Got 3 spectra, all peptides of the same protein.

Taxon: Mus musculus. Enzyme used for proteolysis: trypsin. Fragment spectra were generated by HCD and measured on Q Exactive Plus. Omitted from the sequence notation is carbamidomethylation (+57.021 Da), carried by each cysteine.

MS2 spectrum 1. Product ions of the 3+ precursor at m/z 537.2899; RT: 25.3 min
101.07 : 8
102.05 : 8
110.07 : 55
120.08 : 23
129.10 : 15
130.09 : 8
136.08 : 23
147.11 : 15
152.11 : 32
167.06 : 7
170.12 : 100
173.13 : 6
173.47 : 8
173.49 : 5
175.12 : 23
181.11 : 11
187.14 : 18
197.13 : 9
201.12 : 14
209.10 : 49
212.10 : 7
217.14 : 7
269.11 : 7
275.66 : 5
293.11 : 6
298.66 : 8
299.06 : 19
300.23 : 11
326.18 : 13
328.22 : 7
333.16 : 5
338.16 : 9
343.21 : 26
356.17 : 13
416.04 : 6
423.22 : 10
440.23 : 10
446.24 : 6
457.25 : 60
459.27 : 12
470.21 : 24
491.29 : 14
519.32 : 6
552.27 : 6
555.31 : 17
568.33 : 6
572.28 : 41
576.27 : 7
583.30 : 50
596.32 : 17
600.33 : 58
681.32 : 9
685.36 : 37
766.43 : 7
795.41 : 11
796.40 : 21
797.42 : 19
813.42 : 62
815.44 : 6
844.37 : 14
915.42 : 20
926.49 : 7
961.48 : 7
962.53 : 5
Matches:
  HAFNLK[hydroxyisobutyryl]QLDNPAR	90%
Ions assigned: 101.07 (imm Q), 110.07 (imm H), 120.08 (imm F), 175.12 (y1), 181.11 (a2), 209.10 (b2), 212.10 (int. NP), 300.23 (int. LK[hydroxyisobutyryl]-28), 326.18 (y3-17), 328.22 (int. LK[hydroxyisobutyryl]), 333.16 (int. AFN), 338.16 (b3-18), 343.21 (y3), 356.17 (b3), 440.23 (y4-17), 446.24 (int. AFNL), 457.25 (y4), 470.21 (b4), 555.31 (a5), 572.28 (y5), 583.30 (b5), 685.36 (y6), 795.41 (y7-18), 796.40 (y7-17), 813.42 (y7)

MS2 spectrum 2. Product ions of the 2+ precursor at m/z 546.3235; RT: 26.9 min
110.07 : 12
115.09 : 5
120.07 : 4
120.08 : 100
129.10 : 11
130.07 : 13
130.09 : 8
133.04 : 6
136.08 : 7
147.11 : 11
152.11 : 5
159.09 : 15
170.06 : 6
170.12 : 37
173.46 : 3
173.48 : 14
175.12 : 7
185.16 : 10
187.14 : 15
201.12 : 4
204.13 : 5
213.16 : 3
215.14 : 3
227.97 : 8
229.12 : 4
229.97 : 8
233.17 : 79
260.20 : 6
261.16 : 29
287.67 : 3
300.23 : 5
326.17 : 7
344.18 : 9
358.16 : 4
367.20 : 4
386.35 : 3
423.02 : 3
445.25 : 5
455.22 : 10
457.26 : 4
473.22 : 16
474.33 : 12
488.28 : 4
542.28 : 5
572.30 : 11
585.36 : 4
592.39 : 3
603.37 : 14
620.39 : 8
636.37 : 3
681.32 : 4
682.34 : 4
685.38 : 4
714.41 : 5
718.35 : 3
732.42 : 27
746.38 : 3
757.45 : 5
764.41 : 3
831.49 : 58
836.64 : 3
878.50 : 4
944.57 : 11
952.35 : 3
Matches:
  FLVEEK[hydroxyisobutyryl]IK	90%
Ions assigned: 120.08 (imm F), 129.10 (y1-18), 130.09 (y1-17), 147.11 (y1), 185.16 (int. LV-28), 201.12 (int. VE-28), 213.16 (int. LV), 229.12 (int. VE), 233.17 (a2), 260.20 (y2), 261.16 (b2), 326.17 (int. EK[hydroxyisobutyryl]-18), 344.18 (int. EK[hydroxyisobutyryl]), 358.16 (int. VEE), 455.22 (int. EEK[hydroxyisobutyryl]-18), 473.22 (int. EEK[hydroxyisobutyryl]), 474.33 (y3), 585.36 (y4-18), 603.37 (y4), 714.41 (y5-18), 732.42 (y5), 831.49 (y6), 944.57 (y7)

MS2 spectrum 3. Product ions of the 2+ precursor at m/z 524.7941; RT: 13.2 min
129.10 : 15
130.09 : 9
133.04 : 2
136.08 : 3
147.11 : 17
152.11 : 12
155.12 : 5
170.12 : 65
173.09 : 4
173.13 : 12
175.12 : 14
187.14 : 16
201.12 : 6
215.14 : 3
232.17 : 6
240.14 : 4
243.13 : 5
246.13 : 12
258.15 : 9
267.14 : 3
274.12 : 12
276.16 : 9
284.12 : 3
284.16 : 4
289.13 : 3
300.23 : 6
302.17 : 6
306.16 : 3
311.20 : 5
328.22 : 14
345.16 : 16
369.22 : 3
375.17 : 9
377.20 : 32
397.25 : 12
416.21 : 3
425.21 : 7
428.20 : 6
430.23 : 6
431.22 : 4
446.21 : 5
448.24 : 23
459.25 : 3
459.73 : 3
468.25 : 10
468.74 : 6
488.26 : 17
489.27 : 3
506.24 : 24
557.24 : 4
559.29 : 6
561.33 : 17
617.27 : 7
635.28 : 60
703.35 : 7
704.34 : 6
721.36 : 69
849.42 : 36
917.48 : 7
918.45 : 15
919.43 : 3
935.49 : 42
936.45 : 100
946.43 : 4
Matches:
  IK[hydroxyisobutyryl]CLATEK	90%
Ions assigned: 129.10 (y1-18), 130.09 (y1-17), 133.04 (imm C(cam)), 147.11 (y1), 258.15 (y2-18), 276.16 (y2), 300.23 (a2), 311.20 (b2-17), 328.22 (b2), 345.16 (int. CLA), 377.20 (y3), 430.23 (y4-18), 431.22 (y4-17), 446.21 (int. CLAT), 448.24 (y4), 459.25 (y7-18^2+), 468.25 (y7^2+), 488.26 (b3), 559.29 (int. K[hydroxyisobutyryl]CLA), 561.33 (y5), 703.35 (y6-18), 704.34 (y6-17), 721.36 (y6), 917.48 (y7-18), 935.49 (y7)

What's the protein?
Ubiquitin carboxyl-terminal hydrolase 5 (Usp5, P56399).

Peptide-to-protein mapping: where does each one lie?
HAFNLKQLDNPAR (179-191), FLVEEKIK (463-470), IKCLATEK (469-476).

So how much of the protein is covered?
Sequence coverage is 3% (27 of 858 residues).